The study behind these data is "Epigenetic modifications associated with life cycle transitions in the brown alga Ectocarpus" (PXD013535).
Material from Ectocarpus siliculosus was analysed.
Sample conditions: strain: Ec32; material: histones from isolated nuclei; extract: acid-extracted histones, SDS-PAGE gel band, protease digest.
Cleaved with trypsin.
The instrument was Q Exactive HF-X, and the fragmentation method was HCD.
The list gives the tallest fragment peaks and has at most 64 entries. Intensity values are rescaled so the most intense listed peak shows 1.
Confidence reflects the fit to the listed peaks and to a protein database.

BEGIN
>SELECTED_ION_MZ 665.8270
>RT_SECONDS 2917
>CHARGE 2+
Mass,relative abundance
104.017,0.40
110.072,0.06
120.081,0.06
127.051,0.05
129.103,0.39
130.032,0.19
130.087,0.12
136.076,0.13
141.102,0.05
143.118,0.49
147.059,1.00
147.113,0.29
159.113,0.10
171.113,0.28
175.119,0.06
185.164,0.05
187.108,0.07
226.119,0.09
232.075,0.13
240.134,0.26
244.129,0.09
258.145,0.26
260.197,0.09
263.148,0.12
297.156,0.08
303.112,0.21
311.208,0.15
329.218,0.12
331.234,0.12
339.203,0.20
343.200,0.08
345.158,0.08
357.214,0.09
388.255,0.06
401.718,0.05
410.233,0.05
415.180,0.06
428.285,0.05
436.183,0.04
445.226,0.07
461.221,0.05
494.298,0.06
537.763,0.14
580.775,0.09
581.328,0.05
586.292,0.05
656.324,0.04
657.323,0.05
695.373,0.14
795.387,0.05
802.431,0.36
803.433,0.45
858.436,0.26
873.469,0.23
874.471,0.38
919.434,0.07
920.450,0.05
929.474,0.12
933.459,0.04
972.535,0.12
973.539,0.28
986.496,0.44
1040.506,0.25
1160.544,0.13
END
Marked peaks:
- y1, 147.113
- y2, 260.197
- y3, 331.234
- y4, 494.298
- y5, 581.328
- y6, 695.373
- y7, 858.436
- y8, 929.474
- y9, 986.496
- y10, 1160.544
- y10^2, 580.775
- b2, 171.113
- b3, 345.158
- y1-H2O, 129.103
- y1-NH3, 130.087
- a2, 143.118
- int. C[Propionamide]GA, 303.112
- int. AYNS, 436.183
- imm. Y, 136.076
Possible peptides:
* GLC[Propionamide]GAYNSYAIK (probable, 90%)
PTMs: propionamide on C3
Formula: C59H91N15O18S
Bond coverage: 10 of 11
Protein's organism: Ectocarpus siliculosus